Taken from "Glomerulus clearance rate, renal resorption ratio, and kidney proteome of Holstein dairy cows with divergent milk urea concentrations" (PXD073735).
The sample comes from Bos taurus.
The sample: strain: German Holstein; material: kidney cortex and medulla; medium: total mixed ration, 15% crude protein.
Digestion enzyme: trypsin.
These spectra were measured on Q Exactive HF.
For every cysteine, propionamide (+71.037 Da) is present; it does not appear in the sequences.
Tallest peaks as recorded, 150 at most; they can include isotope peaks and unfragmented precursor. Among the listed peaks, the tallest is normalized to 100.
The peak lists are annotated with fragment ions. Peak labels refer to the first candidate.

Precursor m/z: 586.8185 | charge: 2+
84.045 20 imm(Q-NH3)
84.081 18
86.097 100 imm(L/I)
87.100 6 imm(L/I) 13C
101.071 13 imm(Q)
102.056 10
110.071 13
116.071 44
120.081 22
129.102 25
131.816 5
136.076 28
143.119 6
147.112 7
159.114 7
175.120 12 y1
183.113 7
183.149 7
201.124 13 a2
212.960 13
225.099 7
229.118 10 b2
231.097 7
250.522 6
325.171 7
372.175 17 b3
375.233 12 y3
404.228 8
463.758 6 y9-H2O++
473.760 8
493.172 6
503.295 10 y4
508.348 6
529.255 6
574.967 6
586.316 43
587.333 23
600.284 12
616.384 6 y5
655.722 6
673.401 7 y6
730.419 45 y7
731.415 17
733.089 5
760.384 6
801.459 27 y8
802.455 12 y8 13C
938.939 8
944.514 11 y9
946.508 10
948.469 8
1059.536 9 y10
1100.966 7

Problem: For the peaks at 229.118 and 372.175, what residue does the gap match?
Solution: Peak-to-peak difference 143.057; matches glutamate (E) with methylation, residue mass 143.058.

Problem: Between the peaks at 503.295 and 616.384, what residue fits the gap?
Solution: The step is 113.089; leucine or isoleucine (L/I) has residue mass 113.084 and matches it.

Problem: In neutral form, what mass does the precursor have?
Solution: 1171.622 Da; that is (m/z − 1.00728) times 2.

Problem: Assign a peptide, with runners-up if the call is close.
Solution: LDE(+14.02)AGGLQSLR [0.90]

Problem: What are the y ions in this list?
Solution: y1, y3, y4, y5, y6, y7, y8, y9 and y10.

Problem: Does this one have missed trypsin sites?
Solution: No missed sites.

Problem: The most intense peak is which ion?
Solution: At m/z 86.097: imm(L/I), corresponding to the immonium ion of leucine or isoleucine.